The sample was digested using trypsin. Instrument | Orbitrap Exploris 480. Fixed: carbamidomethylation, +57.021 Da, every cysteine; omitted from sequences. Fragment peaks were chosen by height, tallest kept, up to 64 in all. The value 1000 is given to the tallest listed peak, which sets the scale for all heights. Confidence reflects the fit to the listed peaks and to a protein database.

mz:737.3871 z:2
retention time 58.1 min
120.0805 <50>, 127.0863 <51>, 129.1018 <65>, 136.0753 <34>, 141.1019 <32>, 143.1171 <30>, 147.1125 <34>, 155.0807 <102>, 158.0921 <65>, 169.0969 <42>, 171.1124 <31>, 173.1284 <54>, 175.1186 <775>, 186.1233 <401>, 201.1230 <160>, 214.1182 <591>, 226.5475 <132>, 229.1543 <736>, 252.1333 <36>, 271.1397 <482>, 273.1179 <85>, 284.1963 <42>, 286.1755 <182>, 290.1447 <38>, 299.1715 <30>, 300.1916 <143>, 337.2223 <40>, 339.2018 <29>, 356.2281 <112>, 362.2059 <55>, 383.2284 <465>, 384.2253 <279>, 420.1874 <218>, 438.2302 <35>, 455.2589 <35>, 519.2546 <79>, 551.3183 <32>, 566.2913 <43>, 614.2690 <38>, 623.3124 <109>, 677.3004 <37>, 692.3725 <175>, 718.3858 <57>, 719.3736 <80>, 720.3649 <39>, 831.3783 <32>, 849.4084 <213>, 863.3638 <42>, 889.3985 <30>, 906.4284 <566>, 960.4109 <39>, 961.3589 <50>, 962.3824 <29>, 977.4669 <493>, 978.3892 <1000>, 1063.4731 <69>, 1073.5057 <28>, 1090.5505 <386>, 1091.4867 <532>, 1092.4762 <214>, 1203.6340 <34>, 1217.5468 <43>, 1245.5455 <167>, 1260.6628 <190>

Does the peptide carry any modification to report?
No, none to report.

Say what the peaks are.
147.1125,y1 +K
362.2059,y3 +SQ
566.2913,y5 +GF
623.3124,y6 +G
849.4084,y8 +PE
906.4284,y9 +G
977.4669,y10 +A
1090.5505,y11 +I
1203.6340,y12 +I
1260.6628,y13 +G
214.1182,b2 +NV
271.1397,b3 +G
384.2253,b4 +I
129.1018,y1-H2O
889.3985,y9-NH3
551.3183,b6-NH3
186.1233,a2
356.2281,a4
284.1963,internal GII
339.2018,internal IAGP
420.1874,internal GFSQ
120.0805,Imm-F

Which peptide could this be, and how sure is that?
- NVGIIAGPEGGFSQK (confidence 0.99)

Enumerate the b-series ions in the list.
b2, b3 and b4.

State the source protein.
Ribosomal RNA small subunit methyltransferase E (Ferpe_0411, H9UAK8), residues 172 to 186.

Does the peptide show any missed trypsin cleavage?
Zero missed sites.